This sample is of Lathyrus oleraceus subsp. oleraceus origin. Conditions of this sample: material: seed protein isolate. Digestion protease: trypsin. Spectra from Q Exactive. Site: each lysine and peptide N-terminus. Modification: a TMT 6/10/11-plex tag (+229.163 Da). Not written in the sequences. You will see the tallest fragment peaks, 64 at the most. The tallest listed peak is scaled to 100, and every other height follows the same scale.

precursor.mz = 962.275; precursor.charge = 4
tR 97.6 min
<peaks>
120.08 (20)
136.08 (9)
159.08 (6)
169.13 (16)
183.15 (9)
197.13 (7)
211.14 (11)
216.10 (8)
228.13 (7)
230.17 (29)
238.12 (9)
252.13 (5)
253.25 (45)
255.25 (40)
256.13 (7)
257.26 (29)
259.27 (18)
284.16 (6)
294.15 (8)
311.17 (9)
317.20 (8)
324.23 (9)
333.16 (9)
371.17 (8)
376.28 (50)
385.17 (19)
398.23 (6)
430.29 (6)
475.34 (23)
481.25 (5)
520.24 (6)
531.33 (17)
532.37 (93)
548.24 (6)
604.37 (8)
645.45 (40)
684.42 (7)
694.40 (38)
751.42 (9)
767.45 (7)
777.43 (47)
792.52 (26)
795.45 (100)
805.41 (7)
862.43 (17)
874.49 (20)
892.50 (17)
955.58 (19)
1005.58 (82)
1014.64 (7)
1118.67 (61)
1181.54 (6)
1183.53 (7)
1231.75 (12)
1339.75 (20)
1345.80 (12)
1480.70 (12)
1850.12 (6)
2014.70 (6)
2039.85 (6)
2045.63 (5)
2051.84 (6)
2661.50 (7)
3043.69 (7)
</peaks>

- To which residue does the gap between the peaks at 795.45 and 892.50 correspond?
  The distance between the peaks is 97.05, which fits the residue mass of proline (P), 97.05.

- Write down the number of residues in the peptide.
  Number of residues: 32.

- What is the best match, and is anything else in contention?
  {"SLTYTPLLINPVSTASAFSQGEPSAEYFIGVK": 0.99}

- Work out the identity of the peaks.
  376.28 is y1, 475.34 is y2, 532.37 is y3, 645.45 is y4, 792.52 is y5, 955.58 is y6, 1339.75 is y10, 317.20 is b1, 430.29 is b2, 531.33 is b3, 694.40 is b4, 795.45 is b5, 892.50 is b6, 1005.58 is b7, 1118.67 is b8, 1231.75 is b9, 1345.80 is b10, 777.43 is b5-H2O, 874.49 is b6-H2O, 767.45 is a5, 159.08 is AS internal, 169.13 is PV-CO internal, 183.15 is PL-CO internal, 197.13 is PV internal, 211.14 is PL internal, 216.10 is SQ internal, 228.13 is IN internal, 238.12 is PSA-H2O internal, 256.13 is PSA internal, 284.16 is PVS internal, 311.17 is NPV internal, 324.23 is PLL internal, 385.17 is EPSA internal, 548.24 is PSAEY internal, 120.08 is imm. F, 136.08 is imm. Y, 230.17 is intact tag

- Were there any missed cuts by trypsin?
  None present.

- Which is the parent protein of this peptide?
  GLC7-interacting protein 2 (KIW84_061701, A0A9D5A4J5, Pisum sativum), residues 61 to 92.

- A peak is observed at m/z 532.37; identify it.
  The annotation at m/z 532.37 is y3, which stands for the last 3 residues (GVK), charge 1+.

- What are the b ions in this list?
  b1, b2, b3, b4, b5, b6, b7, b8, b9 and b10.